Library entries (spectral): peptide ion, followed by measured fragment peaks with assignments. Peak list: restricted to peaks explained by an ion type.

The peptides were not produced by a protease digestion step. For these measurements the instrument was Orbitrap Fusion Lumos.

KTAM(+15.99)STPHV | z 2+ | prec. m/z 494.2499
#1 987.491; I=100 = precursor
#2 859.394; I=21 = y8
#3 352.197; I=19 = y3
#4 758.347; I=16 = y7
#5 795.399; I=12 = y8-64
#6 110.071; I=11 = H immonium
#7 636.301; I=9 = b6
#8 694.349; I=7 = y7-64
#9 255.144; I=6 = y2
#10 733.352; I=6 = b7
#11 618.290; I=4 = b6-18
#12 540.277; I=4 = y5
#13 806.413; I=4 = b8-64
#14 841.388; I=4 = y8-18
#15 687.313; I=4 = y6
#16 230.148; I=3 = b2
#17 623.316; I=3 = y6-64
#18 715.344; I=2 = b7-18
#19 572.302; I=2 = b6-64
#20 384.223; I=2 = b4-64
Match probability: 99%

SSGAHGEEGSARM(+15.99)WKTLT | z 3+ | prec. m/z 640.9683
#1 1920.878; I=100 = precursor
#2 1587.689; I=35 = b15
#3 1801.820; I=18 = b17
#4 1688.741; I=15 = b16
#5 1670.732; I=15 = b16-18
#6 1481.701; I=14 = y13
#7 1783.812; I=13 = b17-18
#8 1523.687; I=13 = b15-64
#9 619.632; I=11 = precursor-64^3
#10 1773.816; I=10 = a17
#11 440.187; I=8 = b5
#12 1833.847; I=7 = y17
#13 809.886; I=7 = y14^2
#14 1417.701; I=6 = y13-64
#15 110.071; I=5 = H immonium
#16 233.148; I=5 = y2
#17 412.192; I=4 = a5
#18 844.870; I=4 = b16^2
#19 215.138; I=3 = y2-18
#20 730.307; I=3 = b14^2
#21 214.081; I=3 = b3-18
#22 637.260; I=3 = b13^2
#23 147.076; I=2 = a2
#24 232.092; I=2 = b3
Match probability: 99%